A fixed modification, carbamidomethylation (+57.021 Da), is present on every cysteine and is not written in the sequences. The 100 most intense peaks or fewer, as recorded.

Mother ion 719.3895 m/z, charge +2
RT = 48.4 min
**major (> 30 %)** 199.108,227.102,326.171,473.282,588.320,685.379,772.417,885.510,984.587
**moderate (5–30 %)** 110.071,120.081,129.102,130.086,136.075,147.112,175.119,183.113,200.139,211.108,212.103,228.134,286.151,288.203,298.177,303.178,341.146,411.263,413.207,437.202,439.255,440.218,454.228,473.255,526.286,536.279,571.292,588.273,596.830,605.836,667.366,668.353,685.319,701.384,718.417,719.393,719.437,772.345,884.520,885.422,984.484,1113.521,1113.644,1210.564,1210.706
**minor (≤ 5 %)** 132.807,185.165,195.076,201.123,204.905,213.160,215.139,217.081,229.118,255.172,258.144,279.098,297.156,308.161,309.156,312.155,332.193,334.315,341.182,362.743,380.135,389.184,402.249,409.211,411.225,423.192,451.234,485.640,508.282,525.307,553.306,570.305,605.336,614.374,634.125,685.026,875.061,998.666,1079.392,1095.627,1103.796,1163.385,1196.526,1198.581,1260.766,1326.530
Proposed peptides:
#1 LNPEVLSPN[+0.9840]AVQR [0.95]
PTMs: deamidation on N9 | Molecular formula: C62H104N18O21 | From protein: Cytochrome P450 11B1, mitochondrial (CYP11B1, P15538) | Residues the ladder does not order: L1-N2, P3-E4, L6-P8
Interpreted peaks: 175.119: y1, 303.178: y2, 402.249: y3, 473.282: y4, 588.320: y5, 605.836: y11²⁺, 228.134: b2, 454.228: b4, 553.306: b5, 286.151: y2-NH3, 571.292: y5-NH3, 596.830: y11-H2O²⁺, 211.108: b2-NH3, 308.161: b3-NH3, 437.202: b4-NH3, 536.279: b5-NH3, 200.139: a2, 525.307: a5, 719.393: p²⁺, 298.177: int LSP, 326.171: int PEV, 341.146: int NPE, 413.207: int LSPN[+0.9840], 439.255: int PEVL, 440.218: int NPEV, 526.286: int PEVLS

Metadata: Taxonomy: Homo sapiens. Experimental condition: clinical group: histologically normal; time: adult; material: adrenal gland; extract: SDS-PAGE gel protein fractionation; method: gel fractionation, LTQ Orbitrap Elite; fraction: 15. Enzyme used for proteolysis: trypsin. Fragmentation by HCD.